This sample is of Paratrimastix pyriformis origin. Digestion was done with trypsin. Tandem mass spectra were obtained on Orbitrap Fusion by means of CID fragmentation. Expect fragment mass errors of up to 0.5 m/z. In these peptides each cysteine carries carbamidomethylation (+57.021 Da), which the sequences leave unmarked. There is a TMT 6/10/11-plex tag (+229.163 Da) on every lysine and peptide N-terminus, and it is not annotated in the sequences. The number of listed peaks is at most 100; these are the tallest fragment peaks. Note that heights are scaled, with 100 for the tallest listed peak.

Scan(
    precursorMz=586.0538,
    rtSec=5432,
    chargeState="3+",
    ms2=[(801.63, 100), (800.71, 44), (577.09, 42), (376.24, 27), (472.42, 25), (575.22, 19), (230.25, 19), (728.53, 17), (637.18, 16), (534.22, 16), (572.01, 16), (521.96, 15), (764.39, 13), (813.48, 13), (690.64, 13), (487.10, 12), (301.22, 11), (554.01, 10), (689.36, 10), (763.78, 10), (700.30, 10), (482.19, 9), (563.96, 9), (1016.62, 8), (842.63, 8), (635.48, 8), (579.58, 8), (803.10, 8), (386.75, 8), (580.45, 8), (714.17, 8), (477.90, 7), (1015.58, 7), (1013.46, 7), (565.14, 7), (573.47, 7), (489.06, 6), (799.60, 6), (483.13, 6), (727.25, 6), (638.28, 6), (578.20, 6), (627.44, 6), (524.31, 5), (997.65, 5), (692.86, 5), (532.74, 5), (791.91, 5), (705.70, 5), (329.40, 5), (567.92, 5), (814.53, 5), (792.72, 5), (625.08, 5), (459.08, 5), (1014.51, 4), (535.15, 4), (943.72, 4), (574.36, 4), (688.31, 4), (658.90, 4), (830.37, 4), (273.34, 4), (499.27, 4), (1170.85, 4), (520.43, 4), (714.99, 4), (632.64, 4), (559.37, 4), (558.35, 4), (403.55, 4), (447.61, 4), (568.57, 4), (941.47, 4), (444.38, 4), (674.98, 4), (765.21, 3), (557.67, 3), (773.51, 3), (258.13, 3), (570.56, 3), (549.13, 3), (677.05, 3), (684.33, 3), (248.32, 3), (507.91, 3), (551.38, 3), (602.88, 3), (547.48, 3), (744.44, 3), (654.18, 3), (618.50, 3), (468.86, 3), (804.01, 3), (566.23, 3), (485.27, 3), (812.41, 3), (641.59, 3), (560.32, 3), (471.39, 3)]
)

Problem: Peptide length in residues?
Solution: Residue count: 9.

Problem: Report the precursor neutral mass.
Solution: Applying (m/z − 1.00728) × 3 yields 1755.140 Da.

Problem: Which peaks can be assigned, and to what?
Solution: 301.22 b1 | 376.24 y1 | 472.42 y4++ | 487.10 b2 | 521.96 y5++ | 558.35 a3 | 728.53 y8++ | 813.48 b5 | 814.53 b5 M+1 | 943.72 y4

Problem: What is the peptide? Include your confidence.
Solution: AWVQVKPIK (99%)